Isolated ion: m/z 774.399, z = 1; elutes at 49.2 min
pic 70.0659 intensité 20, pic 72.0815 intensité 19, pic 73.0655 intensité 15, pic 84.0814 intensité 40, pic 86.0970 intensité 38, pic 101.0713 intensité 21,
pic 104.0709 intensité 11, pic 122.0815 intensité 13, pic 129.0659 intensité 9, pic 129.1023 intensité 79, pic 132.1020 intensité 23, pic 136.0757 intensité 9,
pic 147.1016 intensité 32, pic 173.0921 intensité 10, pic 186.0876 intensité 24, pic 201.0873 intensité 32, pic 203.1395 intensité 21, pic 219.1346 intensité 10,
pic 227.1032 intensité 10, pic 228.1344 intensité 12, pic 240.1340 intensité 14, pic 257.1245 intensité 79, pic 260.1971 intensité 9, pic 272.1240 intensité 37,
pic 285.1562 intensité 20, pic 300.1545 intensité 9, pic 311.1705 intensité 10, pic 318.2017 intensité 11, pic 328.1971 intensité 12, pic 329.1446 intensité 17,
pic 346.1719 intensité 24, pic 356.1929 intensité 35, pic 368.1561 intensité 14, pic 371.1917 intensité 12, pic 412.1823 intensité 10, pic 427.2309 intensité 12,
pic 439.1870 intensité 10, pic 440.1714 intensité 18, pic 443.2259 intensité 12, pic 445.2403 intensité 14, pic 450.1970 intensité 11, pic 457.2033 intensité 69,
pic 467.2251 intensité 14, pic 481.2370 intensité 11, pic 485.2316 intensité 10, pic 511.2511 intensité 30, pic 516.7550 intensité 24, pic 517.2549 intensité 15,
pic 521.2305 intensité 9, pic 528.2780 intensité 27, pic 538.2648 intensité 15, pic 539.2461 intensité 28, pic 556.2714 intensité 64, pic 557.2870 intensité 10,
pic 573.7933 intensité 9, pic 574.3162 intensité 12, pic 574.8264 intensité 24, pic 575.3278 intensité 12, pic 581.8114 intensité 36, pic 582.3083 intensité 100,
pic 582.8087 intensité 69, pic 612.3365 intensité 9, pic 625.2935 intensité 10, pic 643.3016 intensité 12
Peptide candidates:
- AEAGQVSL: secure
Modified residues: none | Elemental formula: C32H55N9O13 | Monoisotopic mass: 773.3919 Da | Intensity explained: 43% | Bond coverage: 6 of 7 | Organism: Homo sapiens | Neutral mass: 773.392 Da
Matched peaks:
  132.1020 y(1)
  219.1346 y(2)
  318.2017 y(3)
  574.3162 y(6)
  201.0873 b(2)
  272.1240 b(3)
  329.1446 b(4)
  457.2033 b(5)
  556.2714 b(6)
  643.3016 b(7)
  557.2870 y(6)-17
  439.1870 b(5)-18
  440.1714 b(5)-17
  538.2648 b(6)-18
  539.2461 b(6)-17
  625.2935 b(7)-18
  173.0921 a(2)
  528.2780 a(6)
  257.1245 internal-AGQ
  285.1562 internal-GQV
  356.1929 internal-AGQV
  72.0815 V immonium
  86.0970 L/I immonium
  101.0713 Q immonium

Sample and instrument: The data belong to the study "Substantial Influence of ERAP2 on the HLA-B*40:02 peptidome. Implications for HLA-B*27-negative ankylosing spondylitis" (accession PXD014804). The sample under study is from Homo sapiens. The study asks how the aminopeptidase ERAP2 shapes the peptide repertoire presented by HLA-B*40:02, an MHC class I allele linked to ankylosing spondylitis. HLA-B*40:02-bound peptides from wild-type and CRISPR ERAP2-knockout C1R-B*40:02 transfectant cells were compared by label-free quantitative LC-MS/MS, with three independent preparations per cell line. Sample details: strain: HMy2.C1R transfected with HLA-B*40:02; material: B lymphoblastoid cells; extract: HLA class I-bound peptides (W6/32 immunoaffinity, acid elution). Data were acquired on peptides that had not been treated with a protease. Peptides were fragmented with HCD and the spectra were recorded on Q Exactive.